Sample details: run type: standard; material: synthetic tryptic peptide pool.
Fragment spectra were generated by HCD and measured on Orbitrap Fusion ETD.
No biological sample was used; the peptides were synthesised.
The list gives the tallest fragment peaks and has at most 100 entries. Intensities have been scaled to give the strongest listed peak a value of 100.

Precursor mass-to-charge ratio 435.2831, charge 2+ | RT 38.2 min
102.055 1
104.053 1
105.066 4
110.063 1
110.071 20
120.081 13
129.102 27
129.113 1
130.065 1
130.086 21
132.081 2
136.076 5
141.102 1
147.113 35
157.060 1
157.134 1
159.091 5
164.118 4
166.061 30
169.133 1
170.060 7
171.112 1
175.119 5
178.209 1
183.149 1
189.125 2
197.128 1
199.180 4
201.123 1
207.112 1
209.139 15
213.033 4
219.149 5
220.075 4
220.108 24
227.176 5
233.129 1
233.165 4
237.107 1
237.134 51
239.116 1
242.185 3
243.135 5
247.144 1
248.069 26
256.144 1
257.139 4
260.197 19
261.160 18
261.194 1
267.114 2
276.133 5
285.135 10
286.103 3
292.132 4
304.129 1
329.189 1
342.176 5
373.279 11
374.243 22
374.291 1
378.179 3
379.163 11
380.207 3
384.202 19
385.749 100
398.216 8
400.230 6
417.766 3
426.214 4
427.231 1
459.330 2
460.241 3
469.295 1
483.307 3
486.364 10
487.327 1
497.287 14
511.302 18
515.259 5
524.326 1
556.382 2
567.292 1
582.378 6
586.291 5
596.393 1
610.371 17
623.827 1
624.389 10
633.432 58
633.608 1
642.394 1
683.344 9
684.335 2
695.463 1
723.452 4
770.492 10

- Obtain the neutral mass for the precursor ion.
  Taking the proton mass 1.00728 off the m/z and then multiplying by 2 gives 868.552 Da.

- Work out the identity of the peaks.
  - y1 +K, 147.113
- y2 +L, 260.197
- y3 +L, 373.279
- y4 +L, 486.364
- y5 +F, 633.432
- y6 +H, 770.492
- y6^2, 385.749
- b2 +VH, 237.134
- b3 +F, 384.202
- b4 +L, 497.287
- b5 +L, 610.371
- b6 +L, 723.452
- y1-18, 129.102
- y1-17, 130.086
- y2-18, 242.185
- a2, 209.139
- a4, 469.295
- a5, 582.378
- a6, 695.463
- int(LL-28), 199.180
- int(LL), 227.176
- int(FL-28), 233.165
- int(HF-28), 257.139
- int(FL), 261.160
- int(HF), 285.135
- int(FLL), 374.243
- int(HFL), 398.216
- int(FLLL), 487.327
- int(HFLL), 511.302
- imm H, 110.071
- imm F, 120.081

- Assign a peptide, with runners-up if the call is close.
  VHFLLLK (almost certain, 99%)

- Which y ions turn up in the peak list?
  y1, y2, y3, y4, y5 and y6.

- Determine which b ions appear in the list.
  b2, b3, b4, b5 and b6.

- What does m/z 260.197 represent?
  The peak at m/z 260.197 belongs to y2, i.e. the last 2 residues (LK), charge 1+.